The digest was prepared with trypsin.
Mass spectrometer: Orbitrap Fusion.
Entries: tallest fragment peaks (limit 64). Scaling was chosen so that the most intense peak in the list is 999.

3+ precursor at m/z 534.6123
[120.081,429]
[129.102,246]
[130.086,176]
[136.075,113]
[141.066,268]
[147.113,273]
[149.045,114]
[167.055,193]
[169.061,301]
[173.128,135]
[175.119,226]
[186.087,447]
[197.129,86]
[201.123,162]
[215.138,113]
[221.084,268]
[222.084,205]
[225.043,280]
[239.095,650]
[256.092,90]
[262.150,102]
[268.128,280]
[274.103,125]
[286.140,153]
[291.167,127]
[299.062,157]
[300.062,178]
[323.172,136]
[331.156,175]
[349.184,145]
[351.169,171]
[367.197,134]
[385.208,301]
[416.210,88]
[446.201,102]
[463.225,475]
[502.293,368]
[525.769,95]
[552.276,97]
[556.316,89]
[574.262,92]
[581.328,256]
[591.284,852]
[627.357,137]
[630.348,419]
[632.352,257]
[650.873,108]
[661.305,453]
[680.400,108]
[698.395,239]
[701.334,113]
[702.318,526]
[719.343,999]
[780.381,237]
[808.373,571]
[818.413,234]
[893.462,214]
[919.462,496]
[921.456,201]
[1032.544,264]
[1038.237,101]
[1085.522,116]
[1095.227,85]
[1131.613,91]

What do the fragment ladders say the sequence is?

From precursor m/z 534.6123 and charge 3+, the neutral mass comes to 1600.815 Da.

From a start of water plus a proton (19.018), the y ions read from the C-terminal end:
y1 175.119: +156.101 = R
y2 262.150: +87.031 = S
y3 349.184: +87.034 = S
y4 463.225: +114.041 = N
y5 591.284: +128.059 = Q
y6 719.343: +128.059 = Q
y7 818.413: +99.070 = V
y8 919.462: +101.049 = T
y9 1032.544: +113.082 = L/I
y10 1131.613: +99.069 = V
Subtract the last y ion from the whole peptide (MH+): 470.21 = an unassigned stretch

So far the sequence reads (470.21 Da)VLTVQQNSSR, with masses in place of the unread parts. Leu and Ile weigh the same, so both are written L.

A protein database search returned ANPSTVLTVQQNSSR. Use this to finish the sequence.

470.21 = ANPST (calculated 470.213)
Total: 1600.817 Da calculated, 1600.815 Da from the precursor.

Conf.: very strong
Marked peaks: y6 at 719.343 | y5 at 591.284 | y6-NH3 at 702.318 | y8 at 919.462 | y4 at 463.225 | b2 at 186.087 | b2-NH3 at 169.061 | int PSTV at 385.208 | int PST-H2O at 268.128 | y9 at 1032.544 | y7 at 818.413 | y1 at 175.119 | y6-H2O^2+ at 351.169 | int PST at 286.140 | y3 at 349.184 | y6-H2O at 701.334 | y4-NH3 at 446.201 | y2 at 262.150 | b6-H2O at 552.276 | y5-NH3 at 574.262 | y10 at 1131.613